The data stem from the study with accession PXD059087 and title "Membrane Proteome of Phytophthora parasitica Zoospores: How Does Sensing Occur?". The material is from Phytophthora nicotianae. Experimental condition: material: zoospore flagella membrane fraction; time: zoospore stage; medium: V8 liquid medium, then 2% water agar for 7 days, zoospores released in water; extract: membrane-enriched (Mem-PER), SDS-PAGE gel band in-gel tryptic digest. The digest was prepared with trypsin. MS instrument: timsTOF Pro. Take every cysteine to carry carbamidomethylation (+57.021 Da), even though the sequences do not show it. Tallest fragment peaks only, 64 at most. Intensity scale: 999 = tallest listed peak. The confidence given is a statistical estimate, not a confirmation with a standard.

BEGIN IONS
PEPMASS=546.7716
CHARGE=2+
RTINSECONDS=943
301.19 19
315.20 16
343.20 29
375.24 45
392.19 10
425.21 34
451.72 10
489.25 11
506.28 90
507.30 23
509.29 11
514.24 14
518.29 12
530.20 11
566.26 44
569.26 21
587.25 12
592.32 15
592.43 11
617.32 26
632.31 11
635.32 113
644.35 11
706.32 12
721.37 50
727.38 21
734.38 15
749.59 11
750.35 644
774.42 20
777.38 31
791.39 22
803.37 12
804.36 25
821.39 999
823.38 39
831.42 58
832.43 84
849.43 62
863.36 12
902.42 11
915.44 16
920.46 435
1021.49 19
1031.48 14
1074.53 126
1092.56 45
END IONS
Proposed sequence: ATVADEMTVR (very high, 99%)
Mods: none | Chemical formula: C44H77N13O17S | Calculated mass: 1091.5281 Da | Intensity explained: 73% | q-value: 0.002 | Taxon: Phytophthora nicotianae | Termini: one end was not made by the enzyme | Residues the ladder does not order: T8-R10
Peak labels: 315.20 is a4, 343.20 is b4, 375.24 is y3, 451.72 is y8-H2O^2, 489.25 is y4-NH3, 506.28 is y4, 569.26 is b6-H2O, 635.32 is y5, 750.35 is y6, 803.37 is y7-H2O, 804.36 is y7-NH3, 821.39 is y7, 920.46 is y8, 1021.49 is y9